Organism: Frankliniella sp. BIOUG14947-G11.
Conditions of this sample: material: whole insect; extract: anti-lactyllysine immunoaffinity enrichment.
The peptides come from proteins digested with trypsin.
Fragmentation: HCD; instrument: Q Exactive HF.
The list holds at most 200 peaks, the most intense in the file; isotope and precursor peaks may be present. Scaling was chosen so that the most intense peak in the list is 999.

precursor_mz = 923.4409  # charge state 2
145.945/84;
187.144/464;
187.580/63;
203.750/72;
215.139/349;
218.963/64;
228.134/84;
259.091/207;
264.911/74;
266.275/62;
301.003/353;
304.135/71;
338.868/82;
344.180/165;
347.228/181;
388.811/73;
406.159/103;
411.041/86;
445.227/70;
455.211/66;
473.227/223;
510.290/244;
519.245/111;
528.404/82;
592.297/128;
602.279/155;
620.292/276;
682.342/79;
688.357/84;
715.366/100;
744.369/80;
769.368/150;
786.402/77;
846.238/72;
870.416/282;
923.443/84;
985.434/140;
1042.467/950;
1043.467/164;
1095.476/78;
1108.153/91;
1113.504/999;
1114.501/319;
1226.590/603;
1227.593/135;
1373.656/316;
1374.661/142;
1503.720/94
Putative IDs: {"TLEEFIAGDTSGDYK(lac)K": "very likely"}
Theoretical neutral mass: 1844.8680 Da | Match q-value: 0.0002 | Neutral mass: 1844.867 Da | Order taken from the database: T1-L2, G12-D13, K15-K16
Fragment annotation: y10+ = 1113.504, y9+ = 1042.467, y11+ = 1226.590, a2+ = 187.144, b2+ = 215.139, y10+ isotope = 1114.501, y12+ = 1373.656, y7+ = 870.416, b5+ = 620.292, y3+ = 510.290, b4+ = 473.227, internal EE = 259.091, y2+ = 347.228, b3+ = 344.180, y9+ isotope = 1043.467, b5-H2O+ = 602.279, y6+ = 769.368, y12+ isotope = 1374.661, y8+ = 985.434, y11+ isotope = 1227.593, a5+ = 592.297, internal LEEF = 519.245, internal EEF = 406.159, b6-H2O+ = 715.366, prec++ = 923.443, y5+ = 682.342, b7-H2O+ = 786.402, a4+ = 445.227, b4-H2O+ = 455.211